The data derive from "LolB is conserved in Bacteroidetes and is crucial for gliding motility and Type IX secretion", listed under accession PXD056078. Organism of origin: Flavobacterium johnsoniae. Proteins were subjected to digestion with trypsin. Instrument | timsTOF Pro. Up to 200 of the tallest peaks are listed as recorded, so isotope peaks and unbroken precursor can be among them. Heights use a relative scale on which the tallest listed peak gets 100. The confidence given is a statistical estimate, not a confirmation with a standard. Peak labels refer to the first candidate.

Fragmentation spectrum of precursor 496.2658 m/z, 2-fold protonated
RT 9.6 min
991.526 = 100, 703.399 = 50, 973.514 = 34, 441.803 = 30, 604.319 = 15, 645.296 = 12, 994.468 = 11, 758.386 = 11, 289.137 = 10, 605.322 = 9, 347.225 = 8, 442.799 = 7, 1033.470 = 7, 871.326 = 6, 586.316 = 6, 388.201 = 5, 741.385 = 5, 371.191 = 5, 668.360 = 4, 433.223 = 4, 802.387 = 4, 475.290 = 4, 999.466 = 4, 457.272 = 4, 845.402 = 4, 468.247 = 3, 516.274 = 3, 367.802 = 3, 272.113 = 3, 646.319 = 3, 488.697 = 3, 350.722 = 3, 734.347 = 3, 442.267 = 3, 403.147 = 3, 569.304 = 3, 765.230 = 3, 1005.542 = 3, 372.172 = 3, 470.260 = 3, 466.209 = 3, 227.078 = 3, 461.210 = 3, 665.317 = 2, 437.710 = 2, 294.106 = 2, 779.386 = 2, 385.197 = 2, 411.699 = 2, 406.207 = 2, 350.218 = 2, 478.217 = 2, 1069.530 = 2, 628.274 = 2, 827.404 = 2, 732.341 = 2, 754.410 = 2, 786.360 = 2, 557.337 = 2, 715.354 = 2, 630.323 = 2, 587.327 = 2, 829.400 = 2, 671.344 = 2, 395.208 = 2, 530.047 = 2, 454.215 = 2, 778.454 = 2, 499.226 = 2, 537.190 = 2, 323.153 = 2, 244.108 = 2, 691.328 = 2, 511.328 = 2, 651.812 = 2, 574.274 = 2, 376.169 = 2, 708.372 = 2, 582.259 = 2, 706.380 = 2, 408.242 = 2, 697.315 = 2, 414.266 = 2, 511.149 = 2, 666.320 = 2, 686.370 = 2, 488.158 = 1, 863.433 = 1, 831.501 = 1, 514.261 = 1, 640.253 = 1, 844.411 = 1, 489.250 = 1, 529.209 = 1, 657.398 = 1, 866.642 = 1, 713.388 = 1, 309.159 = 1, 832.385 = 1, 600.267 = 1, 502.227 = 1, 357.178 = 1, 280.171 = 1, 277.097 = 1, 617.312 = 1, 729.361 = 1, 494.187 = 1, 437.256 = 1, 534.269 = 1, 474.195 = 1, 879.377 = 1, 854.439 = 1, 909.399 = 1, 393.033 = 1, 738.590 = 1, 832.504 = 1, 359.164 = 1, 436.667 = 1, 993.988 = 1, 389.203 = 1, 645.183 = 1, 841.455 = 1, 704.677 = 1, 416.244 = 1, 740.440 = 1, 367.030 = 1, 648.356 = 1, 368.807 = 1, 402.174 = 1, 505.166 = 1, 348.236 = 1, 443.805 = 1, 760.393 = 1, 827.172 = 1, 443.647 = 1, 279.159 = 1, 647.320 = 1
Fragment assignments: y3+ = 347.225, y4+ = 475.290, y5+ = 604.319, y6+ = 703.399, y7+ = 831.501, y7++ = 416.244, b2+ = 289.137, b3+ = 388.201, b5+ = 645.296, b5++ = 323.153, b6+ = 758.386, b7+ = 845.402, y4-H2O+ = 457.272, y5-H2O+ = 586.316, y6-NH3+ = 686.370, b4-H2O+ = 499.226, b5-NH3+ = 628.274, b6-NH3++ = 371.191, b7-H2O+ = 827.404, prec+ = 991.526, internal VEQ = 357.178, internal VEQI = 470.260, b3+ isotope = 389.203, y5+ isotope = 605.322, y7+ isotope = 832.504
Proposed peptides:
* C(cam)KVEQISK, almost certain, 99%
PTMs: carbamidomethylation on C1 | Elemental formula: C41H74N12O14S | Theoretical neutral mass: 990.5168 Da | Precursor error: +0.2 ppm | Matched intensity: 48% | Bond coverage: 7 of 7 | Observed mass: 990.517 Da | Order taken from the database: none